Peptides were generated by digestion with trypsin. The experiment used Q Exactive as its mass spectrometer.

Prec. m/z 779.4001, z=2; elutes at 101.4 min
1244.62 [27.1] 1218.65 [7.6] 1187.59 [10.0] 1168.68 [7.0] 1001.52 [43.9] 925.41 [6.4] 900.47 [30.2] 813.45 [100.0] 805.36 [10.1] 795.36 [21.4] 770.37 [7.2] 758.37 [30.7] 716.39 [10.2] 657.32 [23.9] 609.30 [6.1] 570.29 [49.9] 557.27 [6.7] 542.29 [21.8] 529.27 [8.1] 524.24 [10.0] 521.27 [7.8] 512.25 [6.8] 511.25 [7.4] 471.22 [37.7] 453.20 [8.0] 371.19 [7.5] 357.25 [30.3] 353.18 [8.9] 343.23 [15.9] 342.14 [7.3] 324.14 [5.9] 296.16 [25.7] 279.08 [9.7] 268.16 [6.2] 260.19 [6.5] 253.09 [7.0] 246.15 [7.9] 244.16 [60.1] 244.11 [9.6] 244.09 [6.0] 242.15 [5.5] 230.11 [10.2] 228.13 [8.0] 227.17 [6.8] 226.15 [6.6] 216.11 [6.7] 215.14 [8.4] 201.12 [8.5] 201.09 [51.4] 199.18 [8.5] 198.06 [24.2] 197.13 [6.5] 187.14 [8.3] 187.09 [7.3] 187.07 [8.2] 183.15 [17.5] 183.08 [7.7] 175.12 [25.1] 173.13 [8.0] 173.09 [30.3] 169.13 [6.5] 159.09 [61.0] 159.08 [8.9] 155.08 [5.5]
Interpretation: EALGWTSPPFEVPK
Match confidence: 99%
Formula: C74H108N16O21 | Matched intensity: 59% | Cleavages seen: 9 of 13 | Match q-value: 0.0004 | Measured neutral mass: 1556.786 Da
Fragment annotation: 159.09: imm(W), 169.13: internal VP-CO, 173.09: a2, 183.08: b2-H2O, 197.13: internal VP, 201.09: b2, 216.11: internal GW-CO, 226.15: y2-H2O, 242.15: internal ALG, 244.11: internal GW, 244.16: y2, 296.16: b3-H2O, 343.23: y3, 353.18: b4-H2O, 371.19: b4, 471.22: internal PPFE, 529.27: a5, 557.27: b5, 570.29: internal PPFEV, 716.39: y6, 813.45: y7, 900.47: y8, 1001.52: y9, 1187.59: y10, 1244.62: y11